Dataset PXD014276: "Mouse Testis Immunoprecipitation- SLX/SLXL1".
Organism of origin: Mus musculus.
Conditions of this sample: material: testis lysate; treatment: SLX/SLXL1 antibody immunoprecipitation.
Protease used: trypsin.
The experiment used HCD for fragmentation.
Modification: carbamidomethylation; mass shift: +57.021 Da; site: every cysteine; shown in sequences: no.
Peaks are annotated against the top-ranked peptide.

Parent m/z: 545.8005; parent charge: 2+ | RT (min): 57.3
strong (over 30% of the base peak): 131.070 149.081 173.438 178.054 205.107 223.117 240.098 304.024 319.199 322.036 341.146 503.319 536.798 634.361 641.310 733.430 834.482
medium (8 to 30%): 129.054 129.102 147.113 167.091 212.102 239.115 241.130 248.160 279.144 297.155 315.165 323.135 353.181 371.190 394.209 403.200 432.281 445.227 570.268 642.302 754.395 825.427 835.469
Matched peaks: 147.113 y1 +K, 248.160 y2 +T, 319.199 y3 +A, 432.281 y4 +I, 503.319 y5 +A, 634.361 y6 +M, 733.430 y7 +V, 834.482 y8 +T, 129.102 y1-18, 239.115 b2-18, 240.098 b2-17, 341.146 b3-17, 570.268 b5-18, 641.310 b6-18, 642.302 b6-17, 754.395 b7-18, 825.427 b8-18, 536.798 p-18^2, 403.200 internal-TVMA
ID: QQTVMAIATK (99%)
Formula: C46H83N13O15S; Calculated monoisotopic mass: 1089.5852 Da; Precursor error: +1.1 ppm; Matched intensity: 49%; From protein: Piwi-like protein 1 (Piwil1, Q9JMB7); Protein positions: 595-604; Precursor neutral mass: 1089.586 Da; Order not shown by the fragments: none